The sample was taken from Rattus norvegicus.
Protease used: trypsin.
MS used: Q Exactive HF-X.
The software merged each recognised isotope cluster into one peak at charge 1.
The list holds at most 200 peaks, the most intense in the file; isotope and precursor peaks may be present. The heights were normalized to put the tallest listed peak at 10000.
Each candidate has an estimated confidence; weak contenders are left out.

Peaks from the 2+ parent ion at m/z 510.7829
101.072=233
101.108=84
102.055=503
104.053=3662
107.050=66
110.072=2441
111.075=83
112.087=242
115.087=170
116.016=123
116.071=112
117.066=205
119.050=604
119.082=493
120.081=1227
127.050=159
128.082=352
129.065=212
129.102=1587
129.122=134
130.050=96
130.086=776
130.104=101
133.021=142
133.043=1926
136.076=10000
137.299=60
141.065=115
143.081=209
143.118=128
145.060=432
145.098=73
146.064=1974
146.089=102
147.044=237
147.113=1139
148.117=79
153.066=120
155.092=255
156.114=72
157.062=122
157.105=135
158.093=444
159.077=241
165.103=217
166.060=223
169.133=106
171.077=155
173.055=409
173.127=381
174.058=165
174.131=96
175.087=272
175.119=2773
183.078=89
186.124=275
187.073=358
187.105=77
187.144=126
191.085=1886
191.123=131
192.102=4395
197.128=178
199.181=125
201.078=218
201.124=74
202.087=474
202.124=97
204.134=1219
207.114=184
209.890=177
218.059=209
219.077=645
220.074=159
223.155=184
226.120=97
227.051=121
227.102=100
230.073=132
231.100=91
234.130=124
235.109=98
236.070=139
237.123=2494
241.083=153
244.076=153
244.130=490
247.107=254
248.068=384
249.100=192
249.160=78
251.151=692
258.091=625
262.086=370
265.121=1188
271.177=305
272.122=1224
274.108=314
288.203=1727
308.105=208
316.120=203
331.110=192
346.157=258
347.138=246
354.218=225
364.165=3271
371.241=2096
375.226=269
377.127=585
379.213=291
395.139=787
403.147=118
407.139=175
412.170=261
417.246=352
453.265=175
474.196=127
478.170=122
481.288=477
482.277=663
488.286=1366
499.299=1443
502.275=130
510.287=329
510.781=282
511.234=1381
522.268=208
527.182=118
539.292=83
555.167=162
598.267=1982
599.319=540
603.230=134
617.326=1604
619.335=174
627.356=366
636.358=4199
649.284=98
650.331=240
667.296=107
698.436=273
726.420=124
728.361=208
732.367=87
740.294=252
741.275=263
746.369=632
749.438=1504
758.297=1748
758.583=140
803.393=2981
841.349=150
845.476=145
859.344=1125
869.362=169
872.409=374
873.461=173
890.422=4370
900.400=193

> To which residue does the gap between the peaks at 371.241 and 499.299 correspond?
gap=128.058; residue=glutamine (Q); residue mass=128.059

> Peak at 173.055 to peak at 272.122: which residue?
The residue mass of valine (V) is 99.068, which matches the gap of 99.067.

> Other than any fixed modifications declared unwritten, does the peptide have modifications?
Negative.

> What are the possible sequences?
DGVLHQPVR 99%

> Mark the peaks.
101.072: immonium Q | 110.072: immonium H | 111.075: immonium H M+1 | 112.087: immonium R-NH3 | 145.060: a2 | 158.093: y1-NH3 | 173.055: b2 | 175.119: y1 | 244.130: a3 | 272.122: b3 | 354.218: y3-NH3 | 371.241: y3 | 375.226: y6^2 | 453.265: y8^2 | 481.288: y4-H2O | 482.277: y4-NH3 | 499.299: y4 | 502.275: precursor-NH3^2 | 510.781: precursor^2 | 522.268: b5 | 619.335: y5-NH3 | 636.358: y5 | 650.331: b6 | 749.438: y6

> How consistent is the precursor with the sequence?
Calculated m/z 510.7829 implies an error of 0.0 ppm.

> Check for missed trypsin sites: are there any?
Missed cleavages: none.

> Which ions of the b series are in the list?
b2, b3, b5 and b6.

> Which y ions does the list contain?
y1, y3, y4, y5, y6 and y8.